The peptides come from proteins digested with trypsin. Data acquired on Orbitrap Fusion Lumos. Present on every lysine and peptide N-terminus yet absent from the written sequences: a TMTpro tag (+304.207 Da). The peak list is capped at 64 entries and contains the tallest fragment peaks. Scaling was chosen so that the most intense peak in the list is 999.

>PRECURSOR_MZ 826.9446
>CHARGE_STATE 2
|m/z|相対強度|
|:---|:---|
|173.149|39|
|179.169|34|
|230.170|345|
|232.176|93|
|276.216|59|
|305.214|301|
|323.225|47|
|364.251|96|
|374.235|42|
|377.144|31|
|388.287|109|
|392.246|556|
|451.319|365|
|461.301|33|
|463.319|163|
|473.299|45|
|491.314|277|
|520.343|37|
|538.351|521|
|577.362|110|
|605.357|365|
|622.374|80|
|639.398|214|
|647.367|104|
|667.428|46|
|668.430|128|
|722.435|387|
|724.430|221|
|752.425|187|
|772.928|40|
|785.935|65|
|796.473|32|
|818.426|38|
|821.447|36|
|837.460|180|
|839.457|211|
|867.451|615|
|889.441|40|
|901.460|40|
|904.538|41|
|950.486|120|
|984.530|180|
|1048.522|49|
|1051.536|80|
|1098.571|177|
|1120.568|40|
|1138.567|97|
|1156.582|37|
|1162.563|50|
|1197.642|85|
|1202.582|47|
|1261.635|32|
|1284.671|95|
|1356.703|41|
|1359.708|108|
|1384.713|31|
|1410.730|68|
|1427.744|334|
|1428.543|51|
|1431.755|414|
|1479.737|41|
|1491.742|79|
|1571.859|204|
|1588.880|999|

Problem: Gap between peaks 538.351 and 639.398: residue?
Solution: The gap is 101.047, which matches threonine (T), residue mass 101.048.

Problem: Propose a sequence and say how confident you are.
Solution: SVNFDM(ox)TSK
Confidence: confident

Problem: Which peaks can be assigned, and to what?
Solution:
b5: 867.451
b1: 392.246
y2: 538.351
y4-CH4SO: 722.435
y1: 451.319
b3: 605.357
cleaved tag: 305.214
b2: 491.314
a4: 724.430
y3: 639.398
a5: 839.457
b4: 752.425
y6-CH4SO: 984.530
y5-CH4SO: 837.460
y7-CH4SO: 1098.571
a2: 463.319
b6-CH4SO: 950.486
a3: 577.362
b8-CH4SO: 1138.567
a1: 364.251
y8-CH4SO: 1197.642
y3-NH3: 622.374
b7-CH4SO: 1051.536
y7: 1162.563
y6: 1048.522
b2-H2O: 473.299
y5: 901.460
prec-NH3 2+: 818.426
y2-H2O: 520.343
y8: 1261.635
int. NFD: 377.144